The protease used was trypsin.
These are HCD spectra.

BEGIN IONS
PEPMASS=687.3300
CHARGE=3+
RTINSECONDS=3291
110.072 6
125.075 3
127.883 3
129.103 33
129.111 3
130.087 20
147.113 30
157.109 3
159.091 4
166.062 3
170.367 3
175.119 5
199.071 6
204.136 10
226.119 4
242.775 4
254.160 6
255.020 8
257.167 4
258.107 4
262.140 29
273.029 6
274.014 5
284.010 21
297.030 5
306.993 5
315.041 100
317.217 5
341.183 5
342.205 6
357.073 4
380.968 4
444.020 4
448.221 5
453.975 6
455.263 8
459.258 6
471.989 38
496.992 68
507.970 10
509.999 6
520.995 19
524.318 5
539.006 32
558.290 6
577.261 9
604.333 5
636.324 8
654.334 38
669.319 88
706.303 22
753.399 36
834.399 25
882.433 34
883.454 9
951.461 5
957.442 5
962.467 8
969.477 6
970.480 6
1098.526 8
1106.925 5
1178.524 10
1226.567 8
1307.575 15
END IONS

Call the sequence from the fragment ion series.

The precursor is at m/z 687.3300, its charge is 3+, and its neutral mass is 2058.968 Da.

Reading the y ions from the C-terminus, with water plus a proton (19.018) as the start:
y1 147.113: +128.095 = K
y2 262.140: +115.027 = D
y3 448.221: +186.081 = W
y4 577.261: +129.040 = E
y5 706.303: +129.042 = E
y6 834.399: +128.096 = K
y7 962.467: +128.068 = Q
y9 1178.524: +216.057 = perhaps D + T, or E + S (order unknown)
y10 1307.575: +129.051 = E
Subtract the last y ion from the whole peptide (MH+): 752.40 = an unread stretch

Starting from a proton (1.007), the b series reads from the N-terminus:
b2 254.160: +253.153 = perhaps P + R (order unknown)
b ion 654.334: +400.174 = an unread stretch
b ion 753.399: +99.065 = V
b ion 882.433: +129.034 = E
b ion 969.477: +87.044 = S
b ion 1098.526: +129.049 = E
b ion 1226.567: +128.041 = Q

Reading, N- to C-terminus: [253.153][400.174]VESEQKEEWDK (unresolved stretches are given as masses).

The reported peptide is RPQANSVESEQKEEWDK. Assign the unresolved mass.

RP weighs 253.154, for the gap of 253.153.
QANS weighs 400.171, for the gap of 400.174.
Total: 2058.961 Da calculated, 2058.968 Da from the precursor.

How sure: 99%
Peak assignments:
147.113,y1 +K
262.140,y2 +D
448.221,y3 +W
577.261,y4 +E
706.303,y5 +E
834.399,y6 +K
962.467,y7 +Q
1178.524,y9 +SE
1307.575,y10 +E
254.160,b2 +RP
654.334,b6
753.399,b7 +V
882.433,b8 +E
969.477,b9 +S
1098.526,b10 +E
1226.567,b11 +Q
957.442,b16^2+
129.103,y1-H2O
130.087,y1-NH3
636.324,b6-H2O
951.461,b9-H2O
669.319,b12-NH3^2+
129.111,a1
226.119,PQ internal
258.107,EQ internal
159.091,immonium W
970.480,b9 isotope